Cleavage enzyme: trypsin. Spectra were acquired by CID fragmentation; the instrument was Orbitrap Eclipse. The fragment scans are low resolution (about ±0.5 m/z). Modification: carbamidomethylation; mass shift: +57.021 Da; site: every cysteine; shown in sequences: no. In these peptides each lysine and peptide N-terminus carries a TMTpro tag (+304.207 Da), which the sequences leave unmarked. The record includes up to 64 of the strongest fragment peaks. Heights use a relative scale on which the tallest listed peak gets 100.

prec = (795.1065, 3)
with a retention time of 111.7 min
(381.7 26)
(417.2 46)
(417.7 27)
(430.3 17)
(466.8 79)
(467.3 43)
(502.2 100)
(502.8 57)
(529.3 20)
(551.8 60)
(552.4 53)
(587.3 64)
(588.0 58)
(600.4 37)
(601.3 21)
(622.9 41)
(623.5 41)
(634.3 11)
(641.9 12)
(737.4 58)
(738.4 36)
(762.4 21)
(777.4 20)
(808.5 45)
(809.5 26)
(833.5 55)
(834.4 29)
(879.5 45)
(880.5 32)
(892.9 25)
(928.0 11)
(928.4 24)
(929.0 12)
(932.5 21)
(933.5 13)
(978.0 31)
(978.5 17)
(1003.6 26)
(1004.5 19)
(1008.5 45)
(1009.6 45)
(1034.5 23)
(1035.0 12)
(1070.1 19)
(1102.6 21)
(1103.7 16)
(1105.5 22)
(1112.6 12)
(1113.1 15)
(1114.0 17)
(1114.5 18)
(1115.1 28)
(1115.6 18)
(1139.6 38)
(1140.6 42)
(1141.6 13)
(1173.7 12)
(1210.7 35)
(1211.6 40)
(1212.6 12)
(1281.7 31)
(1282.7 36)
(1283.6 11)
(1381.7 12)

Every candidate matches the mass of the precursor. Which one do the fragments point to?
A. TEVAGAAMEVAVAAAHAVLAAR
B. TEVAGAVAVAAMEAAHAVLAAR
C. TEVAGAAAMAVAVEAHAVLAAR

TEVAGAVAVAAMEAAHAVLAAR (B). Matched b and y ions: 15 for A, 23 for B and 14 for C.

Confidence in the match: very high, 99%
Peak identities: 430.3 (y4), 529.3 (y5), 600.4 (y6), 622.9 (b11 2+), 634.3 (b3), 737.4 (y7), 762.4 (b5), 808.5 (y8), 809.5 (y8 13C), 833.5 (b6), 834.4 (b6 13C), 879.5 (y9), 880.5 (y9 13C), 892.9 (b16 2+), 928.4 (b17 2+), 932.5 (b7), 933.5 (b7 13C), 978.0 (b18 2+), 1003.6 (b8), 1004.5 (b8 13C), 1008.5 (y10), 1034.5 (b19 2+), 1070.1 (b20 2+), 1102.6 (b9), 1103.7 (b9 13C), 1105.5 (b21 2+), 1139.6 (y11), 1173.7 (b10), 1210.7 (y12), 1281.7 (y13)